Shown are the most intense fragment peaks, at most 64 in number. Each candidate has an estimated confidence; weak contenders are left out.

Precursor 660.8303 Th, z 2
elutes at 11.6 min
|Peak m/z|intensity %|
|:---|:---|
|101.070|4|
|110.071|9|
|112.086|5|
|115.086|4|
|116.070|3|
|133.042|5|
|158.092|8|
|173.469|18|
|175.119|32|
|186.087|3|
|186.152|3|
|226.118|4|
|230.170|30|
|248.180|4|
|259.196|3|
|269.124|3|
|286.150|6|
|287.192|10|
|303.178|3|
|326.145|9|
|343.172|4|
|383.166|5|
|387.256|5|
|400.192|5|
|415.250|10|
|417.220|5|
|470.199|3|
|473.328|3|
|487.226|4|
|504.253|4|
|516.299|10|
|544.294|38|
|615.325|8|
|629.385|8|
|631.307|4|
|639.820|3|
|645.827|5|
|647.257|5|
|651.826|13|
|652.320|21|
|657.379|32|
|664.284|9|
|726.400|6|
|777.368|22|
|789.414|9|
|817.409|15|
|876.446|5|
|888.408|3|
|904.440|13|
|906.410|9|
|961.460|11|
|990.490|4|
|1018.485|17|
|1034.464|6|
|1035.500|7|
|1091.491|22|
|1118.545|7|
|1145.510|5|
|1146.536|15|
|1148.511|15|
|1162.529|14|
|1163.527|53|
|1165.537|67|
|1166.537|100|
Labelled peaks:
- 175.119: y1
- 303.178: y2
- 417.220: y4
- 504.253: y5
- 664.284: y6
- 777.368: y7
- 906.410: y8
- 1034.464: y9
- 287.192: b1
- 415.250: b2
- 544.294: b3
- 657.379: b4
- 817.409: b5
- 904.440: b6
- 961.460: b7
- 1018.485: b8
- 1146.536: b9
- 158.092: y1-NH3
- 286.150: y2-NH3
- 343.172: y3-NH3
- 400.192: y4-NH3
- 487.226: y5-NH3
- 647.257: y6-NH3
- 888.408: y8-H2O
- 259.196: a1
- 387.256: a2
- 516.299: a3
- 629.385: a4
- 789.414: a5
- 876.446: a6
- 990.490: a8
- 1118.545: a9
- 651.826: precursor-H2O++
- 652.320: precursor-NH3++
- 186.087: internal-GQ
- 101.070: imm. Q
- 112.086: imm. R-NH3
- 133.042: imm. C(cam)
- 230.170: intact tag
Putative peptide: [+229.1629]-GQEIC[+57.0215]SGGQR
Confidence: 99%
PTMs: a TMT 6/10/11-plex tag on the N-terminus and carbamidomethylation on C5
Chemical formula: C49[13C]4H90N17[15N]O19S
Monoisotopic mass: 1319.6455 Da
Error: +0.4 ppm
Explained intensity: 53%
Cleavages seen: 9 of 9
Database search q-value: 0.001
Neutral mass: 1319.646 Da

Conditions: The sample was sourced from Thermochaetoides thermophila. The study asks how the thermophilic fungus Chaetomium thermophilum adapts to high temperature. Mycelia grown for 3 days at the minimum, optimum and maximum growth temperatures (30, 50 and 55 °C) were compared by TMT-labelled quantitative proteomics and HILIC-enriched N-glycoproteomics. Sample details: strain: CGMCC 3.17990; material: mycelium; medium: CCM medium; time: 3 days growth; temperature: 30, 50 and 55 °C mixed in one TMT set; fraction: 4. Enzyme: trypsin. Mass spectrometer: Q Exactive Plus. Fragmentation method: HCD.